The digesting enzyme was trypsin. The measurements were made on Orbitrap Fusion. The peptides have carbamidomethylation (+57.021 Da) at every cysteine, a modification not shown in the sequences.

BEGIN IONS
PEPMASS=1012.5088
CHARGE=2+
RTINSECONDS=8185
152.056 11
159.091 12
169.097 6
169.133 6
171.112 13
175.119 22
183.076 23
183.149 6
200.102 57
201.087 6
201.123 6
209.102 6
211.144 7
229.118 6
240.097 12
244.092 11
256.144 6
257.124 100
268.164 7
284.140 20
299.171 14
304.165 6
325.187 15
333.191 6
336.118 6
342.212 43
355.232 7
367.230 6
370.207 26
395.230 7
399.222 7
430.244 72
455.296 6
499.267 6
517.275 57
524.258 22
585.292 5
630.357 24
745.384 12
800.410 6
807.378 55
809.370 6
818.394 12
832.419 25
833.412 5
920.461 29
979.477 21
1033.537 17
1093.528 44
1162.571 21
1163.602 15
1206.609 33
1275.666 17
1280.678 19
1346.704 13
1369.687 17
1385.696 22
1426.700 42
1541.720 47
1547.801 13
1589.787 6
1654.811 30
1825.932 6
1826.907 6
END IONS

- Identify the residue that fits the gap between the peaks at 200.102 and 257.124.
  For a gap of 57.022, the match is glycine (G), with residue mass 57.021.

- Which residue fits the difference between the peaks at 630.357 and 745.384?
  Observed difference: 115.027. Matching residue: aspartate (D). Residue mass: 115.027.

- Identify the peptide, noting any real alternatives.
  AQGLLDGYLNFSDISPWK (confidence 0.99)

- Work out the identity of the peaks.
  b3 at 257.12, y3 at 430.24, y4 at 517.28, b2 at 200.10, y13 at 1541.72, y9 at 1093.53, a4 at 342.21, y12 at 1426.70, y10 at 1206.61, y14 at 1654.81, b4 at 370.21, y7 at 832.42, y5 at 630.36, b2-NH3 at 183.08, y8 at 979.48, internal PW at 284.14, y11 at 1369.69, internal QGL at 299.17, internal GL at 171.11, imm(W) at 159.09, b8 at 818.39, b3-NH3 at 240.10, y6 at 745.38, internal GLLD at 399.22, internal PW-CO at 256.14, y2 at 333.19, internal DGY at 336.12, internal LD at 229.12, y4-H2O at 499.27, internal IS at 201.12

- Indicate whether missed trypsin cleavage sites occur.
  None.

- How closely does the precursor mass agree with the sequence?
  -1.0 ppm, based on a calculated m/z of 1012.5098.

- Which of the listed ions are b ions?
  b2, b3, b4 and b8.

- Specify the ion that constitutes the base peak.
  m/z 257.124: b3, the first 3 residues (AQG), charge 1+.